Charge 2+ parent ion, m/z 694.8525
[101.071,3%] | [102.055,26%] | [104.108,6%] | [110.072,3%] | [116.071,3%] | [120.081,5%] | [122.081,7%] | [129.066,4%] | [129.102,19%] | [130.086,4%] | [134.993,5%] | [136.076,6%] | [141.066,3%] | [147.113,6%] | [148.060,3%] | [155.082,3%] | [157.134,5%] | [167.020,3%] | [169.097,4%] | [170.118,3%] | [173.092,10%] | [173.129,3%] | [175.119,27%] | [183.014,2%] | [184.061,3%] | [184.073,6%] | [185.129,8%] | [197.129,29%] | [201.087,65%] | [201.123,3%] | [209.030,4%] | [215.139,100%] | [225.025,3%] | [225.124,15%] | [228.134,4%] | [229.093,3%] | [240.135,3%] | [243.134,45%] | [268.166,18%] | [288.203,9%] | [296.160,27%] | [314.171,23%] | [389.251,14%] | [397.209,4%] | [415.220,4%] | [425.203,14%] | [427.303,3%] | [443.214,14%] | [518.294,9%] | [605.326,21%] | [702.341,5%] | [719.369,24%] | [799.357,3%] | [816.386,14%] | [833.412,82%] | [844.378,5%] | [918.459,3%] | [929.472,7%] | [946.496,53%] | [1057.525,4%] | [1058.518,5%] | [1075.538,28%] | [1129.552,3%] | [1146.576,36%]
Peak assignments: 175.119 -> y1 +R | 288.203 -> y2 +L | 389.251 -> y3 +T | 518.294 -> y4 +E | 605.326 -> y5 +S | 719.369 -> y6 +N | 833.412 -> y7 +N | 946.496 -> y8 +I | 1075.538 -> y9 +E | 1146.576 -> y10 +A | 243.134 -> b2 +EL | 314.171 -> b3 +A | 443.214 -> b4 +E | 702.341 -> y6-NH3 | 816.386 -> y7-NH3 | 929.472 -> y8-NH3 | 1057.525 -> y9-H2O | 1058.518 -> y9-NH3 | 1129.552 -> y10-NH3 | 225.124 -> b2-H2O | 296.160 -> b3-H2O | 425.203 -> b4-H2O | 102.055 -> a1 | 215.139 -> a2 | 415.220 -> a4 | 157.134 -> int LA-CO | 173.092 -> int AE-CO | 185.129 -> int LA | 201.087 -> int AE | 228.134 -> int IN | 229.093 -> int NN
ID: ELAEINNSETLR
Probability correct: 99%
Could also be: none close
Modified residues: none | Error: -2.8 ppm | Cleavages seen: 10 of 11 | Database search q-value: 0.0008 | Observed mass: 1387.690 Da | Residues the ladder does not order: E1-L2

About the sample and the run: The specimen is from Macrostomum lignano. Conditions of this sample: strain: DV1. The digestion used trypsin. Acquisition: HCD on Q Exactive.